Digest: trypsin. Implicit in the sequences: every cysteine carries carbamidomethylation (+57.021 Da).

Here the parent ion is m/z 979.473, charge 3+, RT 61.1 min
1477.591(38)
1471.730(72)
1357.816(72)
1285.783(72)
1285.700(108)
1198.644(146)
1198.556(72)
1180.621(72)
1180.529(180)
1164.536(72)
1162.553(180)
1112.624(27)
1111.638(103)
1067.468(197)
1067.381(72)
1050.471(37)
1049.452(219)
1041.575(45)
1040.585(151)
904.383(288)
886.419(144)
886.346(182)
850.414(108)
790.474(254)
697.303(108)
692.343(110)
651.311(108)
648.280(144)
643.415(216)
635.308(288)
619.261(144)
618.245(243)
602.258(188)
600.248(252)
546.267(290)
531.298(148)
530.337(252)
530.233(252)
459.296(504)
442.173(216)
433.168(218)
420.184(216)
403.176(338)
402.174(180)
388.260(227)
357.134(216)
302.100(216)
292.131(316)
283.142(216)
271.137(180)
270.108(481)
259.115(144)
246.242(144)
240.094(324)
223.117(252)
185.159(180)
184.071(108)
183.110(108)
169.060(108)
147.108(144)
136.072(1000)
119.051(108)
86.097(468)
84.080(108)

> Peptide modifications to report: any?
No modification to report.

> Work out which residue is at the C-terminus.
K (lysine).

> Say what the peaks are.
m/z 84.080: imm. K-NH3
m/z 86.097: imm. L/I
m/z 147.108: y1
m/z 240.094: b2-NH3
m/z 270.108: PGD internal
m/z 271.137: AAGA internal
m/z 292.131: QY internal
m/z 302.100: EGD internal
m/z 388.260: y4
m/z 402.174: b3-H2O
m/z 403.176: b3-NH3
m/z 420.184: b3
m/z 433.168: PGDY internal
m/z 459.296: y5
m/z 530.233: b4-H2O
m/z 530.337: y6
m/z 618.245: b5-NH3
m/z 643.415: y7
m/z 790.474: y8
m/z 886.346: b8-H2O
m/z 904.383: b8
m/z 1040.585: y10
m/z 1041.575: y10 isotope
m/z 1049.452: b9-H2O
m/z 1050.471: b9-H2O isotope
m/z 1067.468: b9
m/z 1111.638: y11
m/z 1112.624: y11 isotope
m/z 1162.553: b10-H2O
m/z 1180.529: b10
m/z 1180.621: y12-H2O
m/z 1198.644: y12
m/z 1285.700: y13
m/z 1471.730: y15

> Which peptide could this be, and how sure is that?
  QQYQSPGDYLVEGDASSASYFLAAGAIK [0.99]

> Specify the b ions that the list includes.
b3, b8, b9 and b10.

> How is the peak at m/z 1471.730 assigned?
The peak at m/z 1471.730 is the ion y15, which here means the last 15 residues (DASSASYFLAAGAIK), charge 1+.

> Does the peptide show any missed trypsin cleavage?
Zero missed sites.

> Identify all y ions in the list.
y1, y4, y5, y6, y7, y8, y10, y11, y12, y13 and y15.